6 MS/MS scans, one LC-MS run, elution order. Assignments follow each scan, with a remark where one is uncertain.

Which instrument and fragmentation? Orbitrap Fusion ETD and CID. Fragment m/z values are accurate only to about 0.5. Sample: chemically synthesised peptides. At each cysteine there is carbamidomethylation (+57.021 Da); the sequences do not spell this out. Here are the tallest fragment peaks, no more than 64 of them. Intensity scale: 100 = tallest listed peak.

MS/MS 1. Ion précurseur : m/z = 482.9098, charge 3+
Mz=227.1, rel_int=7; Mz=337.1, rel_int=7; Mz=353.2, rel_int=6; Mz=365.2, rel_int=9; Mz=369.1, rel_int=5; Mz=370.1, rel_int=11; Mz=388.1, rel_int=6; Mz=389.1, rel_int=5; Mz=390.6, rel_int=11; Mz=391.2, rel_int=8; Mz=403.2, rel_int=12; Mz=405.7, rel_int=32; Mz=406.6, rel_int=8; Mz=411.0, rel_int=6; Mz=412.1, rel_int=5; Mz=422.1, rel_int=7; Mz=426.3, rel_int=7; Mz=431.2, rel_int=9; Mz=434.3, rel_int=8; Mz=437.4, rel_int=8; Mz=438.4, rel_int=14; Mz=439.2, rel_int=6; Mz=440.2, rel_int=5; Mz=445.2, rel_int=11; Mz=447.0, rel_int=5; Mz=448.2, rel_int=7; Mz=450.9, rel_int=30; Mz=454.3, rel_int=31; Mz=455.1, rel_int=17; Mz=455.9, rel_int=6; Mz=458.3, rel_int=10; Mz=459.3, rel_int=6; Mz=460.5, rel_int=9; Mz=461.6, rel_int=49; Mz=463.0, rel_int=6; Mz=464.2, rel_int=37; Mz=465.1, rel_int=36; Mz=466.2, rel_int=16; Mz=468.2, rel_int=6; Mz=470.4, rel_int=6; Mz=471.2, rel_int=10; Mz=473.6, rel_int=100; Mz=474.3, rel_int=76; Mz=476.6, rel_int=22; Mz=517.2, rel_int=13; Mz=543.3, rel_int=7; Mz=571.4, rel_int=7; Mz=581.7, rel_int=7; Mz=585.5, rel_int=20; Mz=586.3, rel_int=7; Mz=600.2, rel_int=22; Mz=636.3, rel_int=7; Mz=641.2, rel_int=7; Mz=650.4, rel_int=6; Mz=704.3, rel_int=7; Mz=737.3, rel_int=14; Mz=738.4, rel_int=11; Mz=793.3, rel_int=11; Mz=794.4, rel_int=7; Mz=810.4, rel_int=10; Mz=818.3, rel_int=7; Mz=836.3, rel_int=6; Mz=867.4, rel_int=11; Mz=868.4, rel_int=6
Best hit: unknown

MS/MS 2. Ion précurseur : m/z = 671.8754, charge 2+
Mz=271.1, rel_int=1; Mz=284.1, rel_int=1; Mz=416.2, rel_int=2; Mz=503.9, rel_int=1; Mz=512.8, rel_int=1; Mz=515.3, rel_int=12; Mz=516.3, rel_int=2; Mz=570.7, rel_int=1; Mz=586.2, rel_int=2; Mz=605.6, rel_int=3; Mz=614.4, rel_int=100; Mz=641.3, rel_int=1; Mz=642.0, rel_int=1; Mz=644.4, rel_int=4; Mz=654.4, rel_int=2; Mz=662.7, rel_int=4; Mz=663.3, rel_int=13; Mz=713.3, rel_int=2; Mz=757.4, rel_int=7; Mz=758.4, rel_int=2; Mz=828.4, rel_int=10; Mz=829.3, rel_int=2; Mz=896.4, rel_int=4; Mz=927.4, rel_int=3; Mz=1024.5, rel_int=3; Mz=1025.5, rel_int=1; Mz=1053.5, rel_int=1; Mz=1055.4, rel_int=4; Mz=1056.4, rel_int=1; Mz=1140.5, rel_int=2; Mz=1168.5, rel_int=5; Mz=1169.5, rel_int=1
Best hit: DSVQRLEVQLR (0.99)
Modifications: none
Annotation:
Mz=271.1, rel_int=1, ann=unassigned; Mz=284.1, rel_int=1, ann=b3-H2O; Mz=416.2, rel_int=2, ann=y3; Mz=503.9, rel_int=1, ann=unassigned; Mz=512.8, rel_int=1, ann=unassigned; Mz=515.3, rel_int=12, ann=y4; Mz=516.3, rel_int=2, ann=y4 13C; Mz=570.7, rel_int=1, ann=unassigned; Mz=586.2, rel_int=2, ann=b5; Mz=605.6, rel_int=3, ann=unassigned; Mz=614.4, rel_int=100, ann=y10²⁺; Mz=641.3, rel_int=1, ann=unassigned; Mz=642.0, rel_int=1, ann=unassigned; Mz=644.4, rel_int=4, ann=y5; Mz=654.4, rel_int=2, ann=unassigned; Mz=662.7, rel_int=4, ann=parent-H2O²⁺; Mz=663.3, rel_int=13, ann=unassigned; Mz=713.3, rel_int=2, ann=unassigned; Mz=757.4, rel_int=7, ann=y6; Mz=758.4, rel_int=2, ann=y6 13C; Mz=828.4, rel_int=10, ann=b7; Mz=829.3, rel_int=2, ann=b7 13C; Mz=896.4, rel_int=4, ann=y7-NH3; Mz=927.4, rel_int=3, ann=b8; Mz=1024.5, rel_int=3, ann=y8-NH3; Mz=1025.5, rel_int=1, ann=y8-NH3 13C; Mz=1053.5, rel_int=1, ann=unassigned; Mz=1055.4, rel_int=4, ann=b9; Mz=1056.4, rel_int=1, ann=b9 13C; Mz=1140.5, rel_int=2, ann=unassigned; Mz=1168.5, rel_int=5, ann=b10; Mz=1169.5, rel_int=1, ann=b10 13C

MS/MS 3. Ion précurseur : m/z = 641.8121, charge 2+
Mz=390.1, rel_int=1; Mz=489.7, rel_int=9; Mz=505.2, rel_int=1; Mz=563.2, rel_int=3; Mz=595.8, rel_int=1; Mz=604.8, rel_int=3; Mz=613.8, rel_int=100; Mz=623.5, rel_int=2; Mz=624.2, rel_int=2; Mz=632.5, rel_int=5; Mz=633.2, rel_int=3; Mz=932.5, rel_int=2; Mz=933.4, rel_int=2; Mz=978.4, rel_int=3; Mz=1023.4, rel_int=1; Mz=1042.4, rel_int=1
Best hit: no reliable match

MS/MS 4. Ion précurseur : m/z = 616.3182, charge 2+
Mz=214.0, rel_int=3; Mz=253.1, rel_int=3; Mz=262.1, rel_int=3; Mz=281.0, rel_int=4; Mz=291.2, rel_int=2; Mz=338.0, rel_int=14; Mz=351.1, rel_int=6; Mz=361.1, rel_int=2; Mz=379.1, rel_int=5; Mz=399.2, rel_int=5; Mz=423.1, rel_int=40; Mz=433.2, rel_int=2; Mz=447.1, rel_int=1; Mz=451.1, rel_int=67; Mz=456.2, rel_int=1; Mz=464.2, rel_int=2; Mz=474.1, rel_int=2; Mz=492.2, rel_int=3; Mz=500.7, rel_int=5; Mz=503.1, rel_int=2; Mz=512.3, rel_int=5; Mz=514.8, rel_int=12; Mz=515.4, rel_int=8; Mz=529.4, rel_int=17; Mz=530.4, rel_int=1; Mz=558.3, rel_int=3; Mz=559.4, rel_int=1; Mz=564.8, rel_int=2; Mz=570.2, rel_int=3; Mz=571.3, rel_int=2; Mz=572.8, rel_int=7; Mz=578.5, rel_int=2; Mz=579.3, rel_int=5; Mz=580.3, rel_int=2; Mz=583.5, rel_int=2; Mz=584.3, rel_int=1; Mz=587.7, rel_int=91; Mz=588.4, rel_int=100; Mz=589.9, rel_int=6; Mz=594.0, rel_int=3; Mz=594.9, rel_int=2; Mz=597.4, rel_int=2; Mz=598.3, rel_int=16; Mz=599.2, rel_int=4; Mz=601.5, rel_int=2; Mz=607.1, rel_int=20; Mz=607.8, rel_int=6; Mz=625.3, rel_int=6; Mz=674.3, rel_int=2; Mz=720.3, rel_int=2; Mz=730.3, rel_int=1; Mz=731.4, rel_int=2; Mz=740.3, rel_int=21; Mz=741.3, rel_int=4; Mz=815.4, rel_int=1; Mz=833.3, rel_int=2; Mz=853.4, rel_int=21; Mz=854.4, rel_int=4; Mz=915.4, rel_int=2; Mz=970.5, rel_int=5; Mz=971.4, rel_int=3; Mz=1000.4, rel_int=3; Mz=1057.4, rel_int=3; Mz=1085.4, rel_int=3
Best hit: SSGFIDLLHDK (0.99)
Modifications: none
Annotation:
Mz=214.0, rel_int=3, ann=b3-H2O; Mz=253.1, rel_int=3, ann=unassigned; Mz=262.1, rel_int=3, ann=y2; Mz=281.0, rel_int=4, ann=unassigned; Mz=291.2, rel_int=2, ann=unassigned; Mz=338.0, rel_int=14, ann=unassigned; Mz=351.1, rel_int=6, ann=a4; Mz=361.1, rel_int=2, ann=b4-H2O; Mz=379.1, rel_int=5, ann=b4; Mz=399.2, rel_int=5, ann=y3; Mz=423.1, rel_int=40, ann=unassigned; Mz=433.2, rel_int=2, ann=unassigned; Mz=447.1, rel_int=1, ann=unassigned; Mz=451.1, rel_int=67, ann=unassigned; Mz=456.2, rel_int=1, ann=unassigned; Mz=464.2, rel_int=2, ann=a5; Mz=474.1, rel_int=2, ann=unassigned; Mz=492.2, rel_int=3, ann=b5; Mz=500.7, rel_int=5, ann=y8²⁺; Mz=503.1, rel_int=2, ann=unassigned; Mz=512.3, rel_int=5, ann=y4; Mz=514.8, rel_int=12, ann=unassigned; Mz=515.4, rel_int=8, ann=unassigned; Mz=529.4, rel_int=17, ann=y9²⁺; Mz=530.4, rel_int=1, ann=unassigned; Mz=558.3, rel_int=3, ann=unassigned; Mz=559.4, rel_int=1, ann=unassigned; Mz=564.8, rel_int=2, ann=unassigned; Mz=570.2, rel_int=3, ann=unassigned; Mz=571.3, rel_int=2, ann=unassigned; Mz=572.8, rel_int=7, ann=y10²⁺; Mz=578.5, rel_int=2, ann=unassigned; Mz=579.3, rel_int=5, ann=a6; Mz=580.3, rel_int=2, ann=unassigned; Mz=583.5, rel_int=2, ann=unassigned; Mz=584.3, rel_int=1, ann=unassigned; Mz=587.7, rel_int=91, ann=unassigned; Mz=588.4, rel_int=100, ann=unassigned; Mz=589.9, rel_int=6, ann=unassigned; Mz=594.0, rel_int=3, ann=unassigned; Mz=594.9, rel_int=2, ann=unassigned; Mz=597.4, rel_int=2, ann=unassigned; Mz=598.3, rel_int=16, ann=unassigned; Mz=599.2, rel_int=4, ann=unassigned; Mz=601.5, rel_int=2, ann=unassigned; Mz=607.1, rel_int=20, ann=unassigned; Mz=607.8, rel_int=6, ann=unassigned; Mz=625.3, rel_int=6, ann=y5; Mz=674.3, rel_int=2, ann=unassigned; Mz=720.3, rel_int=2, ann=b7; Mz=730.3, rel_int=1, ann=unassigned; Mz=731.4, rel_int=2, ann=unassigned; Mz=740.3, rel_int=21, ann=y6; Mz=741.3, rel_int=4, ann=y6 13C; Mz=815.4, rel_int=1, ann=unassigned; Mz=833.3, rel_int=2, ann=unassigned; Mz=853.4, rel_int=21, ann=y7; Mz=854.4, rel_int=4, ann=y7 13C; Mz=915.4, rel_int=2, ann=unassigned; Mz=970.5, rel_int=5, ann=b9; Mz=971.4, rel_int=3, ann=b9 13C; Mz=1000.4, rel_int=3, ann=y8; Mz=1057.4, rel_int=3, ann=unassigned; Mz=1085.4, rel_int=3, ann=b10

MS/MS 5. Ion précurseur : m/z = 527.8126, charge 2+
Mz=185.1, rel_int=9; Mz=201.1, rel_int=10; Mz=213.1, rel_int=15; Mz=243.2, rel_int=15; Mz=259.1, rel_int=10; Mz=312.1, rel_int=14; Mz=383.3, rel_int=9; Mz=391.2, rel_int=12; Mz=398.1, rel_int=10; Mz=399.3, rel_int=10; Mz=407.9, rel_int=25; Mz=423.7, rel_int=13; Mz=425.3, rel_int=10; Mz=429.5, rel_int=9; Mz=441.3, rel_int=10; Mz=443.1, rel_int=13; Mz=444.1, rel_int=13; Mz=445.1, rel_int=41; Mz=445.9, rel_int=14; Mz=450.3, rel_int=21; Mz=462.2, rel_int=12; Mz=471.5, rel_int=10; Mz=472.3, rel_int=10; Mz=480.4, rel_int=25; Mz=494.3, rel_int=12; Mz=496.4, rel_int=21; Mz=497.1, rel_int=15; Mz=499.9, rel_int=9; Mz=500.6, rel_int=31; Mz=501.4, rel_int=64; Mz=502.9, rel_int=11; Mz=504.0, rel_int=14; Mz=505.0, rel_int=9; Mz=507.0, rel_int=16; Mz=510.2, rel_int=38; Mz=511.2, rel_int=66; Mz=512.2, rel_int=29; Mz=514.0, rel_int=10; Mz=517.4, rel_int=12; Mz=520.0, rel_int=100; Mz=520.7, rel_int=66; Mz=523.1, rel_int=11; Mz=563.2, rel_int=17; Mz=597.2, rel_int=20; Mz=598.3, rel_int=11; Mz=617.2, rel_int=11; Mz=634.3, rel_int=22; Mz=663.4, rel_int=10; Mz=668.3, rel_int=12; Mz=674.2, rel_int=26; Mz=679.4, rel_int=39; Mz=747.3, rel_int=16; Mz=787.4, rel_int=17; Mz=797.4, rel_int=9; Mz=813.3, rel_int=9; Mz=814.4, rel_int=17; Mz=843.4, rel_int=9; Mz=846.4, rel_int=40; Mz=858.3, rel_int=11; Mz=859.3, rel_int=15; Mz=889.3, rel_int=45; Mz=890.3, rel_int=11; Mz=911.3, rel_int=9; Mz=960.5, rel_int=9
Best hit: unassigned

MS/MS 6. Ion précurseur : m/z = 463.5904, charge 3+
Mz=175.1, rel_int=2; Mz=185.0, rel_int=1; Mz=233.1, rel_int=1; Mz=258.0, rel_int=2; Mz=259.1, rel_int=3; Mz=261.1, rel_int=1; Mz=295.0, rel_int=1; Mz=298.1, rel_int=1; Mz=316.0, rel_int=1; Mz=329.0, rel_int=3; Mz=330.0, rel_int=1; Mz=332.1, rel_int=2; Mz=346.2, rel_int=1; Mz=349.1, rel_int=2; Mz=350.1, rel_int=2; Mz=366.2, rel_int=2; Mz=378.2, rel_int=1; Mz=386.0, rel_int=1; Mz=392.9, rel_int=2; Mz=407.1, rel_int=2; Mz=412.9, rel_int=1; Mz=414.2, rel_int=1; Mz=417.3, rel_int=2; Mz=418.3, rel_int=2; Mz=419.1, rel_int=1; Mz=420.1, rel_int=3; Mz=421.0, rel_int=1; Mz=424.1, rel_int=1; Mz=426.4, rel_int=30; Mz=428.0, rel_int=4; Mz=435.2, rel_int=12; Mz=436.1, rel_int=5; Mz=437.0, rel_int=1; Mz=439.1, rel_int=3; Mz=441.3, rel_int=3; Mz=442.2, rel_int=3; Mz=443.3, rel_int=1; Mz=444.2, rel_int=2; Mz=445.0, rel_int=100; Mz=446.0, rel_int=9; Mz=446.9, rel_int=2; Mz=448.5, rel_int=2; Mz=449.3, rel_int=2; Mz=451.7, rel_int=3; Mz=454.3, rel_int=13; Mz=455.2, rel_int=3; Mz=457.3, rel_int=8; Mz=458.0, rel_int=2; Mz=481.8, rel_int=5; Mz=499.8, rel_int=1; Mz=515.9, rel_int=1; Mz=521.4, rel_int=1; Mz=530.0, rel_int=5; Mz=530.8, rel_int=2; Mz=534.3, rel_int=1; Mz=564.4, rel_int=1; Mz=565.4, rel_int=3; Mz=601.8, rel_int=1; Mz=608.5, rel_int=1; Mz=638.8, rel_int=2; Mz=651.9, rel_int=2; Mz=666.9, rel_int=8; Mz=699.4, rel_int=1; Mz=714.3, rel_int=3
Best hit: none found